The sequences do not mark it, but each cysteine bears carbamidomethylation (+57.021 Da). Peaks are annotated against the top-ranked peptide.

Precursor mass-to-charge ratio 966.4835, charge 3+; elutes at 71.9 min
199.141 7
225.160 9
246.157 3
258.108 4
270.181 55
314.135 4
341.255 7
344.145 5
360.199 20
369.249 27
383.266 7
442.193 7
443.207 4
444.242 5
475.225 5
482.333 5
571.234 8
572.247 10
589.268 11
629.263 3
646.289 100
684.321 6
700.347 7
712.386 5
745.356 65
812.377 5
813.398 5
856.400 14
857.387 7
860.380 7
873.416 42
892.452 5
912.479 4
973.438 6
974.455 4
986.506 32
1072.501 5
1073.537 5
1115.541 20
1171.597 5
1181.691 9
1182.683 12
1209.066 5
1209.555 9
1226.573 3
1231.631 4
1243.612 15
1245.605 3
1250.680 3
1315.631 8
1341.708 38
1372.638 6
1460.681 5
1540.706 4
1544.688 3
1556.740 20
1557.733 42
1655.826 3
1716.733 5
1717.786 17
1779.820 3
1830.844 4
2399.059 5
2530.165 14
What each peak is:
246.157 → y2 +AR
360.199 → y3 +N
475.225 → y4 +D
589.268 → y5 +N
646.289 → y6 +G
745.356 → y7 +V
873.416 → y8 +Q
986.506 → y9 +L
1115.541 → y10 +E
1243.612 → y11 +Q
1372.638 → y12 +E
1556.740 → y14 +PS
270.181 → b3 +AVV
369.249 → b4 +V
482.333 → b5 +L
712.386 → b7 +DD
1341.708 → b12
572.247 → y5-NH3
629.263 → y6-NH3
1226.573 → y11-NH3
2399.059 → y21-NH3
341.255 → a4
258.108 → int EQ
314.135 → int PSE
344.145 → int LDD
442.193 → int PSEQ
571.234 → int PSEQE
684.321 → int PSEQEL
Proposed sequence: AVVVLDDLDKLCPSEQELQVGNDNAR
Conf.: secure, 99%
Modified residues: only the fixed ones
Elemental formula: C121H201N35O45S
Mass error: +1.7 ppm
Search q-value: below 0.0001
Protein: Peroxisomal ATPase PEX1 (SMACR_08047, A0A8S8ZSN9)
Taxon: Sordaria macrospora
Precursor neutral mass: 2896.429 Da
Order not fixed by the main ion series: A1-V3, L8-C12, P13-S14, A25-R26

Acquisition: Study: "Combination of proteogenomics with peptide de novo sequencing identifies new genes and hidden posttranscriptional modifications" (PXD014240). Derived from Sordaria macrospora. Experimental condition: strain: R19027 (wild type); genotype: wild type; genome: PRJNA391581; material: mycelium; time: 7 days; medium: BMM liquid medium; method: trypsin digestion, pH 8. The peptides come from proteins digested with trypsin.